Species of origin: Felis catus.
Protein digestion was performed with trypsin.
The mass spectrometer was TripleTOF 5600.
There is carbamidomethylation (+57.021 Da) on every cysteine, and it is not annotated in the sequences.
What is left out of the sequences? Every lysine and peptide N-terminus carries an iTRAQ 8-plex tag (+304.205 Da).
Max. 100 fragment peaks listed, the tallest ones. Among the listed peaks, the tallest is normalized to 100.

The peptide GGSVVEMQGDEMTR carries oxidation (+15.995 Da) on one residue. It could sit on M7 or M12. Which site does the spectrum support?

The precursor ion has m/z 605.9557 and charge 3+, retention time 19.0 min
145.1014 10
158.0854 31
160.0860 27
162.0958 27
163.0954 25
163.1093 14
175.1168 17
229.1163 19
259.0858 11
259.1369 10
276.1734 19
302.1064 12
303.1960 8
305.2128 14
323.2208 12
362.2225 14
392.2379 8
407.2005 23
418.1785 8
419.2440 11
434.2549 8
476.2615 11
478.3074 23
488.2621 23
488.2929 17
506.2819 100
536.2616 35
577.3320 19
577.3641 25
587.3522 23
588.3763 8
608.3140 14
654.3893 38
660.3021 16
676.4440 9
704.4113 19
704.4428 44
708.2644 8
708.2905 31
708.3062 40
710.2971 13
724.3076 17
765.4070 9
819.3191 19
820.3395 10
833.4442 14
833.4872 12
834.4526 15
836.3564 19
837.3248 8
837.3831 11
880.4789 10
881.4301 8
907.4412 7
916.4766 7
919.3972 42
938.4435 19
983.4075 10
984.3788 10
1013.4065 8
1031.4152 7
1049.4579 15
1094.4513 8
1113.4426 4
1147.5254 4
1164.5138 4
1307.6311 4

It sits on M7: GGSVVEM(ox)QGDEMTR. y3+ at 407.2005, y6+ at 708.2905 and y7+ at 836.3564 can be matched with the modification on M7, but not with it on M12.

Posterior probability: 99%
Labelled peaks: 175.12 y1+, 259.14 y2-NH3+, 407.20 y3+, 419.24 b2+, 488.26 b3-H2O+, 506.28 b3+, 587.35 b4-H2O+, 704.41 b5+, 708.29 y6+, 819.32 y7-NH3+, 833.44 b6+, 834.45 b6+ M+1, 836.36 y7+, 983.41 y8+